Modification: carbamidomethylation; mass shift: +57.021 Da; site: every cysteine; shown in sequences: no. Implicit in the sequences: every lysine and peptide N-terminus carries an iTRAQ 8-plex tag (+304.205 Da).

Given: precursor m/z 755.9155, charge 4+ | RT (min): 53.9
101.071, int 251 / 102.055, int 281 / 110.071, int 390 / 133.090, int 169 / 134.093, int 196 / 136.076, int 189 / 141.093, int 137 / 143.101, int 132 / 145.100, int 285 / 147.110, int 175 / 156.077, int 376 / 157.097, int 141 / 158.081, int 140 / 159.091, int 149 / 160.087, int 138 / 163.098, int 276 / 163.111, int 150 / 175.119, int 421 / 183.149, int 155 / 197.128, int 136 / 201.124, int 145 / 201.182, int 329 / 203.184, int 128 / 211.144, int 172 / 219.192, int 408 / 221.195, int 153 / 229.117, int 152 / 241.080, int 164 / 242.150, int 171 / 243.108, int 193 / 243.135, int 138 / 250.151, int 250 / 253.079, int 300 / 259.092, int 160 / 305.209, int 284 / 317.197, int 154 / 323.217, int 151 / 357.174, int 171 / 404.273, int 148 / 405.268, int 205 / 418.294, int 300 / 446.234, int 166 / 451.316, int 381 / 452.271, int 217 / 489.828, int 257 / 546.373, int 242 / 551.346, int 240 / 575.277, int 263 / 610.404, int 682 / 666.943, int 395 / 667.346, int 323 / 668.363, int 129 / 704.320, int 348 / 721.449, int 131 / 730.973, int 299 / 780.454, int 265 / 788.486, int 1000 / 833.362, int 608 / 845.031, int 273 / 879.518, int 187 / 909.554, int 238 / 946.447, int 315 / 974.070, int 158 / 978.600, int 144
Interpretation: KLQLQIQDLEEQLEEEEAAR, confident
Formula: C116[13C]14H218N34[15N]2O45 | Protein match: Putative myosin heavy chain, non-muscle-like (C7M84_023302, A0A3R7MQU7) | Protein's organism: Penaeus vannamei | Precursor neutral mass: 3019.633 Da | Order not fixed by the main ion series: K1-Q3, E17-A19
Marked peaks: 101.071 [Q immonium], 102.055 [E immonium], 175.119 [y1], 357.174 [internal-IQD], 446.234 [y4], 489.828 [b3 2+], 546.373 [b4 2+], 575.277 [y5], 610.404 [b5 2+], 666.943 [b6 2+], 704.320 [y6], 730.973 [b7 2+], 788.486 [b8 2+], 833.362 [y7], 845.031 [b9 2+], 909.554 [b10 2+], 946.447 [y8], 974.070 [b11 2+]

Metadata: Organism(s): Penaeus vannamei. Recorded for this sample: material: hepatopancreas; treatment: white spot syndrome virus infection; time: 12 h post infection. The sample was digested using trypsin. The mass spectrometer was Q Exactive HF.